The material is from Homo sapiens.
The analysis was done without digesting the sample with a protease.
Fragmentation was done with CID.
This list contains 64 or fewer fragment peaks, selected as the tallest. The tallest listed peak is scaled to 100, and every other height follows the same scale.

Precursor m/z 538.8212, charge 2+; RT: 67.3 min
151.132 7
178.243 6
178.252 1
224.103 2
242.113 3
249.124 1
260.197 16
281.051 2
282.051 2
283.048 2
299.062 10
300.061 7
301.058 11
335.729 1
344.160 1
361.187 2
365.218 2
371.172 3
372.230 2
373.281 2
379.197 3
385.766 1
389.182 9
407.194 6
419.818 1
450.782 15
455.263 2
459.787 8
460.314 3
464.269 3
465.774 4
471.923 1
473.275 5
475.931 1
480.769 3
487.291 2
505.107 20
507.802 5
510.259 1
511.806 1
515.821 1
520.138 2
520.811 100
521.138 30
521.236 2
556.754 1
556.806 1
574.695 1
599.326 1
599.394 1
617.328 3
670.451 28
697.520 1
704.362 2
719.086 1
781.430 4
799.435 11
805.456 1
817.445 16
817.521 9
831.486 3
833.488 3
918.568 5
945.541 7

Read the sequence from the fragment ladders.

The 2+ precursor ion, m/z 538.8212, has neutral mass 1075.628 Da.

From a start of water plus a proton (19.018), the y ions read from the C-terminal end:
y2 260.197: +241.179 = a gap consistent with K + L/I
y3 373.281: +113.084 = L/I
y4 460.314: +87.033 = S
y6 670.451: +210.137 = a gap consistent with L/I + P
y7 817.521: +147.070 = F
y8 918.568: +101.047 = T
Taking the last y ion from MH+ leaves 158.07 = a gap consistent with A + S, or G + T

In the b series, reading runs from the N-terminus and begins at a proton (1.007):
b? 407.194: +406.187 = a stretch of undetermined residues
b? 617.328: +210.134 = a gap consistent with L/I + P
b? 704.362: +87.034 = S
b? 817.445: +113.083 = L/I
b? 945.541: +128.096 = K
How far from the last b ion to MH+ minus water? 113.08 = L/I

Putting the steps together: {158.07}TF{210.134}SLKL. This is not a full sequence. Each L may be isoleucine.

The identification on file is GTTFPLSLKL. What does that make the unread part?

GT weighs 158.069, for the gap of 158.07.
PL weighs 210.137, for the gap of 210.134.
Whole peptide: calculated 1075.628 Da, measured 1075.628.

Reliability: firm
Assignments:
b3-H2O: 242.113
y2: 260.197
y6 2+: 335.729
y3: 373.281
a4: 379.197
b4-H2O: 389.182
b4: 407.194
y8-H2O 2+: 450.782
y8 2+: 459.787
y4: 460.314
b9-H2O 2+: 464.269
b9 2+: 473.275
b6-H2O: 599.326
b6: 617.328
y6: 670.451
b7: 704.362
b8-H2O: 799.435
b8: 817.445
y7: 817.521
y8: 918.568
b9: 945.541